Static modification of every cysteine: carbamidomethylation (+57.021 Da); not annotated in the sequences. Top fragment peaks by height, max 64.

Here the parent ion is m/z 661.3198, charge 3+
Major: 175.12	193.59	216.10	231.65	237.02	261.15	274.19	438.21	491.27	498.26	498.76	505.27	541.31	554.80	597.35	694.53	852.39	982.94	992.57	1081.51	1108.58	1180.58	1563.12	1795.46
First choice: TNDSGDLVVTKGDQYDVR
Match probability: 90%
Modifications: none
Molecular formula: C82H132N24O33
Mass error: -0.7 ppm
Share of listed intensity explained: 27%
Cleavages seen: 6 of 17
Protein: Imidazole glycerol phosphate synthase hisHF (ASPBRDRAFT_662864, A0A1L9UUI2)
Taxon: Aspergillus brasiliensis
Order taken from the database: T1-N2, D3-V8, T10-K11, G12-D16
Ion assignments:
- 175.12: y1
- 1081.51: y9
- 852.39: y7
- 274.19: y2
- 1180.58: y10
- 216.10: b2

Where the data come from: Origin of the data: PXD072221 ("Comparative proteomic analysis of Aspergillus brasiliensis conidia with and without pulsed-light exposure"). Organism: Aspergillus brasiliensis CBS 101740. The sample: strain: CBS 101740; material: conidia; treatment: pulsed light; dose: 1.24 J/cm2. Proteins were cut into peptides with trypsin. Acquisition instrument: Q Exactive HF.